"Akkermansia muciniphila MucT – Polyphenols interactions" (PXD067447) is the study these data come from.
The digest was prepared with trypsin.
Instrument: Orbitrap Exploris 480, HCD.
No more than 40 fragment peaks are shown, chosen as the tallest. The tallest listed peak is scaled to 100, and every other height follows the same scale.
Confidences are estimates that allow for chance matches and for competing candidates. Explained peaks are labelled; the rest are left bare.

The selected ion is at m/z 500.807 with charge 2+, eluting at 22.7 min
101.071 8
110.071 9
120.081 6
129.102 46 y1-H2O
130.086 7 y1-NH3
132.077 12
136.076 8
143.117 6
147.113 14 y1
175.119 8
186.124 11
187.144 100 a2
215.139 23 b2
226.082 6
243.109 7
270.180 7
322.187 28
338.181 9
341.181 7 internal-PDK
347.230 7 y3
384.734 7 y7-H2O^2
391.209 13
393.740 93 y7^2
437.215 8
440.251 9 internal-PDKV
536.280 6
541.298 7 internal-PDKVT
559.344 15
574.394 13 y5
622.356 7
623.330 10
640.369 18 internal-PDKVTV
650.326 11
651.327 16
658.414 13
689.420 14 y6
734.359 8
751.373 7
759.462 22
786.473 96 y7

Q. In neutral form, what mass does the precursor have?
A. In daltons, 999.599, from (m/z − 1.00728) × 2.

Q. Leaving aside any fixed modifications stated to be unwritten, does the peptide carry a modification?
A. None to report.

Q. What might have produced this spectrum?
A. TLPDKVTVK (near certain, 99%)

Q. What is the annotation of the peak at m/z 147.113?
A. The peak at m/z 147.113 is assigned to y1, which represents the last residue (K), charge 1+.